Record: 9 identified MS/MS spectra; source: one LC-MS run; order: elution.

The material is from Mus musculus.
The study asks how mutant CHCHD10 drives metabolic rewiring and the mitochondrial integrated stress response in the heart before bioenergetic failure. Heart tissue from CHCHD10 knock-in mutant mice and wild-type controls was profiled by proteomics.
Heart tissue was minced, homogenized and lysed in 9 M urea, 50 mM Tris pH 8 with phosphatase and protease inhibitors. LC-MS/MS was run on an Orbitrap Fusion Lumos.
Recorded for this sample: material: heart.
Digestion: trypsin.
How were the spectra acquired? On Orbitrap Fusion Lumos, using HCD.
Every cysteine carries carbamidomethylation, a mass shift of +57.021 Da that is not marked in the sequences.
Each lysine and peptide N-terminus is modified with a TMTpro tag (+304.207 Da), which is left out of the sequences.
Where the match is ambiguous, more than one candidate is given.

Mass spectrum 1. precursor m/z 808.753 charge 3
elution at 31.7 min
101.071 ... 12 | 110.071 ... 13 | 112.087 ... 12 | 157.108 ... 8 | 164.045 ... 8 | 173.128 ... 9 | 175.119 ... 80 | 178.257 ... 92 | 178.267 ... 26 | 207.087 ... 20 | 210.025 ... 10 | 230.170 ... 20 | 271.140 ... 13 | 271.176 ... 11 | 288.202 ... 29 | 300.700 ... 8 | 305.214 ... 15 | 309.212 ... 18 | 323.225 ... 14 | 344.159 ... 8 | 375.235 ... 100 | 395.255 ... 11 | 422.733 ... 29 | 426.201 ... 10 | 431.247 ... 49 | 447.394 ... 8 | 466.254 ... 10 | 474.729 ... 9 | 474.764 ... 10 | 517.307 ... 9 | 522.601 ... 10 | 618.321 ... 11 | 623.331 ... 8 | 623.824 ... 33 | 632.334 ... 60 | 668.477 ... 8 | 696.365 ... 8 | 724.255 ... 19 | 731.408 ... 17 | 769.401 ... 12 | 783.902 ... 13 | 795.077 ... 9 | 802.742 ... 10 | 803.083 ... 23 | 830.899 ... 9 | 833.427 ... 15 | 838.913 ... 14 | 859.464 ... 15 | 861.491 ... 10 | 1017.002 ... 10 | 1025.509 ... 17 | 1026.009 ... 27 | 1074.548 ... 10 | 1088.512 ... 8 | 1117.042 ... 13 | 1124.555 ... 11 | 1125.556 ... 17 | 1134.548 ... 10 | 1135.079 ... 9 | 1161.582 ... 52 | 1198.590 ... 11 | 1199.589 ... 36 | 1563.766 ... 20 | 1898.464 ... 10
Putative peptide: RREDSLSDSSQQLQDSLR, 99%
Backbone bonds with an ion: 11 of 17; Protein match: ELKS/Rab6-interacting/CAST family member 1 (Erc1, Q99MI1); Organism: Mus musculus; Residues whose order the peaks leave open: R1-R2, E3-D4, L6-D8, S10-Q11, Q14-D15
Fragment assignments: 175.119 (y1), 288.202 (y2), 375.235 (y3), 618.321 (y5), 731.408 (y6), 859.464 (y7), 1074.548 (y9), 1161.582 (y10), 1563.766 (y14), 309.212 (b2++), 861.491 (b4), 431.247 (b4++), 474.764 (b5++), 632.334 (b8++), 1025.509 (b15++), 1125.556 (b17++), 157.108 (y1-H2O), 271.176 (y2-NH3), 830.899 (y15-H2O++), 300.700 (b2-NH3++), 422.733 (b4-NH3++), 466.254 (b5-NH3++), 623.331 (b8-H2O++), 623.824 (b8-NH3++), 838.913 (b12-NH3++), 1017.002 (b15-NH3++), 1117.042 (b17-NH3++), 802.742 (p-H2O+++), 803.083 (p-NH3+++), 344.159 (SQQ internal), 101.071 (imm(Q)), 112.087 (imm(R-NH3)), 305.214 (cleaved tag), 1026.009 (b15++ isotope)

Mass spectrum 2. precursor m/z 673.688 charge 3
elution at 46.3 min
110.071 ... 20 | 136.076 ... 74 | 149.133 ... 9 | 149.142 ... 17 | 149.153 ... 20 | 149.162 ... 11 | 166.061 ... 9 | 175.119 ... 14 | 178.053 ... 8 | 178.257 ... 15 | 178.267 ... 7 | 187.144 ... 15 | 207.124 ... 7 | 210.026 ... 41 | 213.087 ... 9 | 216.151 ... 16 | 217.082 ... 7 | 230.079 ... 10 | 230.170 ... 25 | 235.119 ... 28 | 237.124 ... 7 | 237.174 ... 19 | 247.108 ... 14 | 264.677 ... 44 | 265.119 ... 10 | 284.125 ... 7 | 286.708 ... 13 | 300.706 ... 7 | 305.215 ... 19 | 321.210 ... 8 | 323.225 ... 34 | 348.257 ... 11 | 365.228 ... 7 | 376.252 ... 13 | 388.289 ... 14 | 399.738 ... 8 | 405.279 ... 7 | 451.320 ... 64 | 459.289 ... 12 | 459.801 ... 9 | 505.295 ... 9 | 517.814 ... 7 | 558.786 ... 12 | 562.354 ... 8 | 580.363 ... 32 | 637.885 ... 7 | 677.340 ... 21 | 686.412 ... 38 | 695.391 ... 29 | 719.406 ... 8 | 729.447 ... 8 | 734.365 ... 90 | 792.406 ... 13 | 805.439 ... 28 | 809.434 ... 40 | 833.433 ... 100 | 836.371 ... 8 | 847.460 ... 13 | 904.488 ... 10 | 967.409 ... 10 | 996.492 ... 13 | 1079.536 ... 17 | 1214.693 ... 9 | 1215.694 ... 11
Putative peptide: AEGDGVYTLNDEK, 99%
Backbone bonds with an ion: 10 of 12; Protein match: Haptoglobin (Hp, Q61646); Organism: Mus musculus; Residues whose order the peaks leave open: G3-D4, T8-L9
Fragment assignments: 451.320 (y1), 580.363 (y2), 695.391 (y3), 809.434 (y4), 376.252 (b1), 505.295 (b2), 677.340 (b4), 734.365 (b5), 833.433 (b6), 996.492 (b7), 562.354 (y2-H2O), 792.406 (y4-NH3), 1079.536 (b8-H2O), 348.257 (a1), 805.439 (a6), 230.079 (ND internal), 237.124 (YT-CO internal), 247.108 (YT-H2O internal), 265.119 (YT internal), 136.076 (imm(Y)), 305.215 (cleaved tag)

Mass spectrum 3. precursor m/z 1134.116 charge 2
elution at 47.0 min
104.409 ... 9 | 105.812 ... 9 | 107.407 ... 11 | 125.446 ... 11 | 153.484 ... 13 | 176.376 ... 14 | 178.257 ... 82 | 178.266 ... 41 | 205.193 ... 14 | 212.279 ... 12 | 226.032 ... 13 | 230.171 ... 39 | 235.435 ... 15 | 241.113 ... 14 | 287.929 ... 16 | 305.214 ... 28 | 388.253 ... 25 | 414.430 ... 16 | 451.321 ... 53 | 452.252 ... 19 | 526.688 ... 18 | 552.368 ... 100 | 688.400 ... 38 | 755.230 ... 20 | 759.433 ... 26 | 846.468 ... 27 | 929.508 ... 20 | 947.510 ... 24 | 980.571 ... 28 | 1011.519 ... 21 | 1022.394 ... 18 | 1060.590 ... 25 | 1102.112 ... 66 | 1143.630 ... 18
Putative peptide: M(ox)ATQASTLYSNNITK, 90%
Backbone bonds with an ion: 6 of 14; Protein match: NAD(P) transhydrogenase, mitochondrial (Nnt, Q61941); Organism: Mus musculus; Residues whose order the peaks leave open: A2-T7, S10-I13
Fragment assignments: 451.321 (y1), 552.368 (y2), 980.571 (y6), 1143.630 (y7), 452.252 (b1), 1011.519 (b7), 688.400 (b4-CH4SO), 759.433 (b5-CH4SO), 846.468 (b6-CH4SO), 947.510 (b7-CH4SO), 1102.112 (p-CH4SO++), 305.214 (cleaved tag)

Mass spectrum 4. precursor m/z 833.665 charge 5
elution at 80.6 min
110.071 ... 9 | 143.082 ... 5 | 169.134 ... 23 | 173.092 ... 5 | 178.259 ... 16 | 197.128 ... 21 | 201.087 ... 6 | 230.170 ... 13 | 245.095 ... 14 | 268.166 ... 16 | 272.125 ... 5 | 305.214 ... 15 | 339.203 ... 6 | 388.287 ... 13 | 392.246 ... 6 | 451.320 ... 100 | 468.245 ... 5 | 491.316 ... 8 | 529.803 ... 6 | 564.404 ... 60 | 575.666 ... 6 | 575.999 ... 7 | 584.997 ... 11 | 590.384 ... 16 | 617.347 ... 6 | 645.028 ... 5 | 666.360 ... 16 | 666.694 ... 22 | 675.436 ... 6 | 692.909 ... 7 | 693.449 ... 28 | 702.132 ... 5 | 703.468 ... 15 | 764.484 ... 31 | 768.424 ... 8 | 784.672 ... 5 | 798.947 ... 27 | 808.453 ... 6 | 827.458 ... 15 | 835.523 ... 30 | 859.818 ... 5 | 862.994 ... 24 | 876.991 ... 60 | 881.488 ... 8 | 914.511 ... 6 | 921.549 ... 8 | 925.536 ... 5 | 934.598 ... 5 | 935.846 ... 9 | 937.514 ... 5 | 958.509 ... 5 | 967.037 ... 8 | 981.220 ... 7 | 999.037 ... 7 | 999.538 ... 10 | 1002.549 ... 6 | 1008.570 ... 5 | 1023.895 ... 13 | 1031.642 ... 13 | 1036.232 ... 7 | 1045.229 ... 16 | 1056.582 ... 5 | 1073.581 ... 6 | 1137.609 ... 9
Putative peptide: SVVLMSHLGRPDGVPM(ox)PDKYSLEPVAAELK, 99%
Backbone bonds with an ion: 19 of 29; Protein match: Phosphoglycerate kinase 1 (Pgk1, P09411); Organism: Mus musculus; Residues whose order the peaks leave open: M5-S6, L8-R10, P11-D12, P17-E23
Fragment assignments: 451.320 (y1), 564.404 (y2), 693.449 (y3), 764.484 (y4), 835.523 (y5), 934.598 (y6), 1031.642 (y7), 392.246 (b1), 491.316 (b2), 590.384 (b3), 703.468 (b4), 921.549 (b6), 529.803 (b7++), 692.909 (b10++), 798.947 (b12++), 827.458 (b13++), 876.991 (b14++), 584.997 (b14+++), 617.347 (b15+++), 999.037 (b16++), 666.360 (b16+++), 1045.229 (b23+++), 675.436 (y3-H2O), 143.082 (AA internal), 169.134 (VP-CO internal), 173.092 (AE-CO internal), 197.128 (VP internal), 201.087 (AE internal), 245.095 (PM(ox) internal), 268.166 (PVA internal), 272.125 (DGV internal), 339.203 (PVAA internal), 468.245 (PVAAE internal), 808.453 (PDKY internal), 1008.570 (PDKYSL internal), 110.071 (imm(H)), 305.214 (cleaved tag), 666.694 (b16+++ isotope), 999.538 (b16++ isotope)

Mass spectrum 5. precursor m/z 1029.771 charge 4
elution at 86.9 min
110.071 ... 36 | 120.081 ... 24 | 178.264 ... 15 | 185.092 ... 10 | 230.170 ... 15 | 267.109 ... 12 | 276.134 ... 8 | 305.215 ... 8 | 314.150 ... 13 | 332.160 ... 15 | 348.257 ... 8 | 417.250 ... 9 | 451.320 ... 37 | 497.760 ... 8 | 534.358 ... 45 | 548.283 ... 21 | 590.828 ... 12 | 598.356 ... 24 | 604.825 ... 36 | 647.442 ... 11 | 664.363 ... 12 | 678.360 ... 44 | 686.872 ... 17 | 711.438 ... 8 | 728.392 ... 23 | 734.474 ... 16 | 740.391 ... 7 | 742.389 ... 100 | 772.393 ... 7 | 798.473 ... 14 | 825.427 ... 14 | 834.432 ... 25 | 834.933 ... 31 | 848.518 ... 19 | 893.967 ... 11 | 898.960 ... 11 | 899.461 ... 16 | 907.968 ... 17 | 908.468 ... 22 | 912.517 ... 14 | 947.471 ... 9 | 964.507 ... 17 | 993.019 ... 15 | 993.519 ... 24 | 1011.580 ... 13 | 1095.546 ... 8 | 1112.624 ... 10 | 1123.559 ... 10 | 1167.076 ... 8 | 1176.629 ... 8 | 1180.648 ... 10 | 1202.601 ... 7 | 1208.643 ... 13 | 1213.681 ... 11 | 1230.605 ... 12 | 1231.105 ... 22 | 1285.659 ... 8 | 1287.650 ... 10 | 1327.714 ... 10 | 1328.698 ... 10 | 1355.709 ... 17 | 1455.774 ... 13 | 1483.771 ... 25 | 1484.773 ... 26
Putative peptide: FRCPETLFQPSFIGMESAGIHETTYNSIM(ox)K, 99%
Backbone bonds with an ion: 17 of 29; Residues whose order the peaks leave open: F1-E5, P10-S11, M15-G19, H21-T23, T24-Y25
Fragment assignments: 451.320 (y1), 598.356 (y2), 711.438 (y3), 798.473 (y4), 912.517 (y5), 1176.629 (y7), 772.393 (y10++), 497.760 (b5++), 548.283 (b6++), 1208.643 (b7), 604.825 (b7++), 1355.709 (b8), 678.360 (b8++), 1483.771 (b9), 742.389 (b9++), 834.432 (b11++), 907.968 (b12++), 964.507 (b13++), 993.019 (b14++), 1230.605 (b19++), 534.358 (y2-CH4SO), 647.442 (y3-CH4SO), 734.474 (y4-CH4SO), 848.518 (y5-CH4SO), 1011.580 (y6-CH4SO), 1112.624 (y7-CH4SO), 1213.681 (y8-CH4SO), 740.391 (y10-CH4SO++), 825.427 (b11-H2O++), 898.960 (b12-H2O++), 899.461 (b12-NH3++), 1180.648 (a7), 1327.714 (a8), 1455.774 (a9), 185.092 (PS internal), 267.109 (HE internal), 276.134 (FQ internal), 314.150 (PSF-H2O internal), 332.160 (PSF internal), 110.071 (imm(H)), 120.081 (imm(F)), 305.215 (cleaved tag), 834.933 (b11++ isotope), 908.468 (b12++ isotope), 993.519 (b14++ isotope), 1231.105 (b19++ isotope), 1484.773 (b9 isotope)

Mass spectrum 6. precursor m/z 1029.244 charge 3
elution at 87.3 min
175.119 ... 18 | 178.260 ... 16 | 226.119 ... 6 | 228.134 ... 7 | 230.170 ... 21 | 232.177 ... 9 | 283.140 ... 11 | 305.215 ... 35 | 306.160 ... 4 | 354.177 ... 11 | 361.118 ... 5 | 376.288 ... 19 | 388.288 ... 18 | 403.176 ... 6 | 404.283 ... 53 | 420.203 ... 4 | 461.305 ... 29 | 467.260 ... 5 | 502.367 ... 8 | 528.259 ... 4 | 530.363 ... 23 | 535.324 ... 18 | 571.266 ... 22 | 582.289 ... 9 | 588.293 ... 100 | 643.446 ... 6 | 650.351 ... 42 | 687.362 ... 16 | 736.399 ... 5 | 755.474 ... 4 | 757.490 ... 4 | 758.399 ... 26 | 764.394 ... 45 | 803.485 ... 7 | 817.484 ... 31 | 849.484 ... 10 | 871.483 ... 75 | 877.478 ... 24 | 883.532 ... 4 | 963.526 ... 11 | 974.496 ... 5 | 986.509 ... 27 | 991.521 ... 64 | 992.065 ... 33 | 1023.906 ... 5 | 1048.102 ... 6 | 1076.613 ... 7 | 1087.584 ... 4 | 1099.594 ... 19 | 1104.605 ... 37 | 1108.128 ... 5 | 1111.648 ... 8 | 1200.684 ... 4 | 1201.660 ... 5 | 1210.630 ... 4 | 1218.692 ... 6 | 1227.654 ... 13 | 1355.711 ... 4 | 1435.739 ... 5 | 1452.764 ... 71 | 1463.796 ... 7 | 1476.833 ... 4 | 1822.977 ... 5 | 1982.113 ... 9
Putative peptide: VMDNLNLPKPQQIDIAVPANMR, 99%
Backbone bonds with an ion: 20 of 21; Protein match: Persulfide dioxygenase ETHE1, mitochondrial (Ethe1, Q9DCM0); Organism: Mus musculus; Residues whose order the peaks leave open: P18-A19
Fragment assignments: 175.119 (y1), 306.160 (y2), 420.203 (y3), 588.293 (y5), 687.362 (y6), 758.399 (y7), 871.483 (y8), 986.509 (y9), 1099.594 (y10), 1227.654 (y11), 1355.711 (y12), 1452.764 (y13), 1982.113 (y15), 1048.102 (y16++), 1218.692 (y19++), 404.283 (b1), 535.324 (b2), 650.351 (b3), 764.394 (b4), 877.478 (b5), 991.521 (b6), 1104.605 (b7), 1201.660 (b8), 817.484 (b9++), 1108.128 (b14++), 403.176 (y3-NH3), 571.266 (y5-NH3), 1210.630 (y11-NH3), 1435.739 (y13-NH3), 974.496 (b6-NH3), 1087.584 (b7-NH3), 376.288 (a1), 736.399 (a4), 849.484 (a5), 963.526 (a6), 1076.613 (a7), 226.119 (PQ internal), 228.134 (NL internal), 283.140 (PAN internal), 354.177 (PQQ internal), 361.118 (MDN internal), 467.260 (PQQI internal), 502.367 (PK-CO internal), 530.363 (PK internal), 582.289 (PQQID internal), 643.446 (LPK internal), 755.474 (PKPQ internal), 757.490 (NLPK internal), 883.532 (PKPQQ internal), 305.215 (cleaved tag)

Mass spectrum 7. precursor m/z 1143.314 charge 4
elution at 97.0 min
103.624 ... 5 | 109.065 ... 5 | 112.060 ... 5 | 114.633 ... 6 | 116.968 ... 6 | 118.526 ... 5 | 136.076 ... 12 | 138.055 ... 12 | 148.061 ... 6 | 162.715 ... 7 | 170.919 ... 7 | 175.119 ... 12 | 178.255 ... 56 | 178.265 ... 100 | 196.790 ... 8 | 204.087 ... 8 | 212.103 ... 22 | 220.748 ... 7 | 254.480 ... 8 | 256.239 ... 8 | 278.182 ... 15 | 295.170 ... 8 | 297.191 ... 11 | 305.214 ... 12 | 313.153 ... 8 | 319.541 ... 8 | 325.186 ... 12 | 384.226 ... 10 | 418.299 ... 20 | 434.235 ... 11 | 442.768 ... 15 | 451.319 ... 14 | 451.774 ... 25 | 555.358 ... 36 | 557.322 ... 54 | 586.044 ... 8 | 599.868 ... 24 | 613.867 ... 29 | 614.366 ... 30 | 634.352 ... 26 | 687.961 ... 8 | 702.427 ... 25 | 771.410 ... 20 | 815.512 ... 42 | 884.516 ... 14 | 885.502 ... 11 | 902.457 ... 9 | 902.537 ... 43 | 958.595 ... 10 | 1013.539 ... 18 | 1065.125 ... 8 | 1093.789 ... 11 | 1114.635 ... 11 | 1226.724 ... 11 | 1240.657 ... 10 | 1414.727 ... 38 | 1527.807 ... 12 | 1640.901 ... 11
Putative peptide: IHFISPNIYCCGAGTAADTDMTTQLISSNLELHSLTTGR, 90%
Backbone bonds with an ion: 16 of 38; Protein match: Proteasome subunit beta type-7 (Psmb7, P70195); Organism: Mus musculus; Residues whose order the peaks leave open: P6-N7, Y9-Q24, N29-L30, E31-L32, S34-L35, T36-G38
Fragment assignments: 175.119 (y1), 434.235 (y4), 634.352 (y6), 771.410 (y7), 1013.539 (y9), 1240.657 (y11), 1414.727 (y13), 1527.807 (y14), 1640.901 (y15), 418.299 (b1), 555.358 (b2), 278.182 (b2++), 702.427 (b3), 815.512 (b4), 902.537 (b5), 451.774 (b5++), 557.322 (b7++), 1226.724 (b8), 613.867 (b8++), 442.768 (b5-H2O++), 212.103 (PN internal), 325.186 (PNI internal), 136.076 (imm(Y)), 305.214 (cleaved tag), 614.366 (b8++ isotope)

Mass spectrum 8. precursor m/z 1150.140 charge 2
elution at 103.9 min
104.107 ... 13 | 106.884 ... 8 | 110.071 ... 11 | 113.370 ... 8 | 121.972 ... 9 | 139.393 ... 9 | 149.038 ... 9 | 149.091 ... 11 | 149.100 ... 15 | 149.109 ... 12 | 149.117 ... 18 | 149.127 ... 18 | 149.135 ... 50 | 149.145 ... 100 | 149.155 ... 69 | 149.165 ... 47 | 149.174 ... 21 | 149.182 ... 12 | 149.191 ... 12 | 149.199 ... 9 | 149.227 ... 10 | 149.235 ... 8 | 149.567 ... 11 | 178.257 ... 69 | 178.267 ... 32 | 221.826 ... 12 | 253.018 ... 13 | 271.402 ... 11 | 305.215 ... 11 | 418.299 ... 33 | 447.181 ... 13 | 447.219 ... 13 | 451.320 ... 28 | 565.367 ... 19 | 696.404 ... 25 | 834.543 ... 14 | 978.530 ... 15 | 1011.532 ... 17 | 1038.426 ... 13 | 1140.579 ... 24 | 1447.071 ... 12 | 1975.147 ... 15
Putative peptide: LFMWEEPEVQAALK, 99%
Backbone bonds with an ion: 7 of 13; Protein match: C->U-editing enzyme APOBEC-2 (Apobec2, Q9WV35); Organism: Mus musculus; Residues whose order the peaks leave open: W4-E5, P7-V9, Q10-L13
Fragment assignments: 451.320 (y1), 834.543 (y5), 418.299 (b1), 565.367 (b2), 696.404 (b3), 1011.532 (b5), 1140.579 (b6), 305.215 (cleaved tag)

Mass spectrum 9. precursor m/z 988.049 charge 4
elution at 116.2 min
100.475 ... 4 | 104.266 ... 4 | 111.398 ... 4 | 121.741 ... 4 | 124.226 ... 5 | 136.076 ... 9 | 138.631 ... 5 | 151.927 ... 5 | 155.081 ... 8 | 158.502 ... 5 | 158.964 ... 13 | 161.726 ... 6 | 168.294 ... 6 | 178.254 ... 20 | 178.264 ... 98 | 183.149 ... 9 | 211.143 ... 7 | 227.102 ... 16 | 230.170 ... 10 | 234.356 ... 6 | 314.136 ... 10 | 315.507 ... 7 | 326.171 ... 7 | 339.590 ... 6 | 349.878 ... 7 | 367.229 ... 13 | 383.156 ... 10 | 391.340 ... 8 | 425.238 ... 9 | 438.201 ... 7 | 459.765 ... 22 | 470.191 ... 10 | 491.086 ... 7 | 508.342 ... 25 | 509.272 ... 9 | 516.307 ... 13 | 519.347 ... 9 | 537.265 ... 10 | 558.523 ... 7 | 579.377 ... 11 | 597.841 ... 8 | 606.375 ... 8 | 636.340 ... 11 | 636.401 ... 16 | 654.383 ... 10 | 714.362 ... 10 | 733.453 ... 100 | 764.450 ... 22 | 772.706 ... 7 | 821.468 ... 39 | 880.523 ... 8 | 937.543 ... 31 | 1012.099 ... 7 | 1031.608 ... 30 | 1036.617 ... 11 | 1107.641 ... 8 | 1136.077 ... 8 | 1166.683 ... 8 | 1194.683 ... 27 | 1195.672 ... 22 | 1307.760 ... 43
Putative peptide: TISSAGPLYLPESSSLLSPNPEVVVAVGFPGAGK, 90%
Backbone bonds with an ion: 15 of 33; Protein match: Bifunctional polynucleotide phosphatase/kinase (Pnkp, Q9JLV6); Organism: Mus musculus; Residues whose order the peaks leave open: T1-I2, S4-A5, P7-L8, P11-V25, G33-K34
Fragment assignments: 508.342 (y2), 579.377 (y3), 636.401 (y4), 733.453 (y5), 367.229 (y5++), 880.523 (y6), 937.543 (y7), 1036.617 (y8), 1107.641 (y9), 519.347 (b2), 606.375 (b3), 764.450 (b5), 821.468 (b6), 1031.608 (b8), 1194.683 (b9), 1307.760 (b10), 1166.683 (a9), 155.081 (GP internal), 183.149 (PL-CO internal), 211.143 (PL internal), 227.102 (PE internal), 314.136 (PES internal), 326.171 (PEV internal), 425.238 (PEVV internal), 438.201 (PNPE internal), 537.265 (PNPEV internal), 636.340 (PNPEVV internal), 136.076 (imm(Y))